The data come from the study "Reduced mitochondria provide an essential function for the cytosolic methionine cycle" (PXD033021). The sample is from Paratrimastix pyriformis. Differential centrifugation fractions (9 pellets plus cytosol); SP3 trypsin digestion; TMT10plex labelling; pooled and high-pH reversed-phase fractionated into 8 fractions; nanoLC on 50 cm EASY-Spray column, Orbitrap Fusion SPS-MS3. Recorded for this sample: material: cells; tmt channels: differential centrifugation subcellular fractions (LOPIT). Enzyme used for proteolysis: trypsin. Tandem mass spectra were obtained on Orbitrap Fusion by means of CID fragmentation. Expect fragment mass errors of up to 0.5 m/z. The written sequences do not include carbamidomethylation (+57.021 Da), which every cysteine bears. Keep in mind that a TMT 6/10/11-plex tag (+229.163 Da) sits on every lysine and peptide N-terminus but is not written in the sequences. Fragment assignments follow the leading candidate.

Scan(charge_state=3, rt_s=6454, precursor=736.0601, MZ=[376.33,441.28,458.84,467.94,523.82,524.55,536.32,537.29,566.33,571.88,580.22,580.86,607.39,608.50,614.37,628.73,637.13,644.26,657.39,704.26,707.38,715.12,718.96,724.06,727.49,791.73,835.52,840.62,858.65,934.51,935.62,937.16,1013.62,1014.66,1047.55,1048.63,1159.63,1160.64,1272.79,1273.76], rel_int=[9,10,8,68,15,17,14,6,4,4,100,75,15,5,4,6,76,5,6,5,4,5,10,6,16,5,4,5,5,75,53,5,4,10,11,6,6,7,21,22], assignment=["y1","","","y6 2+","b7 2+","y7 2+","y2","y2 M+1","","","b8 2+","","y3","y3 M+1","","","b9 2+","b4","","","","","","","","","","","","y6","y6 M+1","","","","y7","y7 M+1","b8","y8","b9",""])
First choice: ETALCQNLLPTEACK
Conf.: 99%
Other contenders: none in contention
PTMs: only the fixed ones; Elemental formula: C88[13C]8H162N22[15N]2O30S2; Precursor mass error: +2.1 ppm; Cleavages seen: 7 of 14; Source protein: Ribosome production factor 1 (PAPYR_6219, A0ABQ8UI52); Stretches of unproven order: E1-L4, C5-N7, P10-E12